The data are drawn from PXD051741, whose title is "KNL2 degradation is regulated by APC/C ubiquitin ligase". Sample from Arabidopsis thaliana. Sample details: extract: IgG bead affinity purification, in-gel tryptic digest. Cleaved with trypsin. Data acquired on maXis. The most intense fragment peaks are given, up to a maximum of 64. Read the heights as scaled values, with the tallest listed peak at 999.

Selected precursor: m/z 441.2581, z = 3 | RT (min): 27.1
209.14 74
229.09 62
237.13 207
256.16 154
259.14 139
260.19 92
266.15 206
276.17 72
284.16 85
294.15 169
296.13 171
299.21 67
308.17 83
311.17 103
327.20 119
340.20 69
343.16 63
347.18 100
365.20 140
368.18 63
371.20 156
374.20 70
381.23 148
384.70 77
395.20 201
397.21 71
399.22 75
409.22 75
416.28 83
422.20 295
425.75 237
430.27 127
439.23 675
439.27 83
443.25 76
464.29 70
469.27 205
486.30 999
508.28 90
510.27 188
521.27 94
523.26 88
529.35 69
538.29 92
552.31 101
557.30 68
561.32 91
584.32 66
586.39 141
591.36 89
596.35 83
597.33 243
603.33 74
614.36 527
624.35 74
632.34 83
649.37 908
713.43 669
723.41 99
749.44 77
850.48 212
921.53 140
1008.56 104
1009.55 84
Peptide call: VTLSAHVQPITR
Confidence: 99%
Elemental formula: C58H100N18O17; Calculated monoisotopic mass: 1320.7514 Da; Precursor neutral mass: 1320.752 Da; Residues whose order the peaks leave open: V1-T2, P9-I10, T11-R12
Marked peaks: 486.30 is y4 | 713.43 is y6 | 614.36 is y5 | 597.33 is y5-NH3 | 425.75 is y7 2+ | 850.48 is y7 | 469.27 is y4-NH3 | 395.20 is int(SAHV) | 296.13 is int(SAH) | 365.20 is int(HVQ) | 921.53 is y8 | 259.14 is y2-NH3 | 1008.56 is y9 | 552.31 is y10-H2O 2+ | 561.32 is y10 2+ | 308.17 is int(AHV) | 596.35 is y5-H2O | 603.33 is y11-NH3 2+ | 276.17 is y2